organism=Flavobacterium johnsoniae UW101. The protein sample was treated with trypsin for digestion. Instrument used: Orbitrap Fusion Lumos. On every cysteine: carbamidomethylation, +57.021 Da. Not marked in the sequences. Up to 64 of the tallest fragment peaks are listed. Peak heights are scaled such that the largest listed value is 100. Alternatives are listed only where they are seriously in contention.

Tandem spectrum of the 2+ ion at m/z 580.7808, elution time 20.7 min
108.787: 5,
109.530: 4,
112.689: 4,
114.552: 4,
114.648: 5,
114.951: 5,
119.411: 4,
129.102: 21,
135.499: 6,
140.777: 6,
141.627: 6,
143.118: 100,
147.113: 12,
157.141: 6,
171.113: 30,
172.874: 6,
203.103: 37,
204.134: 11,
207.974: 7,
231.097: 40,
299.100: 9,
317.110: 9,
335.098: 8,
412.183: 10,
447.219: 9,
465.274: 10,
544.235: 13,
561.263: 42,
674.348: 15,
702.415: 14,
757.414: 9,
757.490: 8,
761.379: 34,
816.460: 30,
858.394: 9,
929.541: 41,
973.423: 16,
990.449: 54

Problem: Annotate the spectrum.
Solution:
147.113	y1 +K
204.134	y2 +G
447.219	y4 +NE
561.263	y5 +N
674.348	y6 +I
761.379	y7 +S
990.449	y9 +DN
171.113	b2 +GI
129.102	y1-H2O
544.235	y5-NH3
858.394	y8-NH3
973.423	y9-NH3
143.118	a2
299.100	int. DNS-H2O
317.110	int. DNS

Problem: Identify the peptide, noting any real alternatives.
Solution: GIDNSINNEGK [0.99]

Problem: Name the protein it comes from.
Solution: Uncharacterized protein (Fjoh_0601, A5FMD1), residues 780 to 790.

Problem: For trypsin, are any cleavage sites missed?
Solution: No missed cleavages.

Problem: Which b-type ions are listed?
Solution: b2.

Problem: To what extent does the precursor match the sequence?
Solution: Theory gives m/z 580.7807; the error is then +0.1 ppm.